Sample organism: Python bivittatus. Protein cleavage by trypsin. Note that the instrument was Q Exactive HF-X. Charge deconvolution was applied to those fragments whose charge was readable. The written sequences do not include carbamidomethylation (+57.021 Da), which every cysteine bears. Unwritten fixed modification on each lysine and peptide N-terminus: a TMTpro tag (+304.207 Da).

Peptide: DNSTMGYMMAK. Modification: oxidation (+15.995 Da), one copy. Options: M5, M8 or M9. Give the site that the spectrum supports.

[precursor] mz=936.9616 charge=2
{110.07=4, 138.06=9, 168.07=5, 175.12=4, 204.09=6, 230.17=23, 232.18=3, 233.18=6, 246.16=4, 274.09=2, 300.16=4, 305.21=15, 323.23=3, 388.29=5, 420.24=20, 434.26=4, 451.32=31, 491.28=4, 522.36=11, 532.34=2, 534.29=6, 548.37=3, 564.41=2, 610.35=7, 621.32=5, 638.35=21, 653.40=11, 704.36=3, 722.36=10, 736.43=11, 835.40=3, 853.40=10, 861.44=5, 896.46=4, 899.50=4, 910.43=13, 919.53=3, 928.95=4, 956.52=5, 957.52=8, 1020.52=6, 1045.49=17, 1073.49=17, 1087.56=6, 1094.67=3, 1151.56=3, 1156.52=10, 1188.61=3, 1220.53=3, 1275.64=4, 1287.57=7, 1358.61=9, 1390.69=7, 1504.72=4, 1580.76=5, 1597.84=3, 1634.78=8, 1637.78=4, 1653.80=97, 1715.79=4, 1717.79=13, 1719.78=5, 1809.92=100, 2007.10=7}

Modification site M8, peptide DNSTMGYM(ox)MAK. For y3 at 653.40 and b8 at 1220.53, M8 gives a match and placement on M9 gives none. It is M8, and not M5, that fits b5 at 853.40, b6 at 910.43 and b7 at 1073.49.

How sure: 99%
Matched peaks: 451.32 (y1), 420.24 (b1), 1073.49 (b7), 1045.49 (a7), 305.21 (tag ion), 910.43 (b6), 736.43 (y4-CH4SO), 522.36 (y2), 653.40 (y3), 722.36 (b4), 853.40 (b5), 1156.52 (b8-CH4SO), 1358.61 (b10-CH4SO), 1287.57 (b9-CH4SO), 1020.52 (y6), 534.29 (b2), 1087.56 (y7-CH4SO), 621.32 (b3), 956.52 (y6-CH4SO), 1275.64 (y9-CH4SO), 899.50 (y5-CH4SO), 1220.53 (b8), 1151.56 (y7), 704.36 (b4-H2O), 1188.61 (y8-CH4SO), 835.40 (b5-H2O)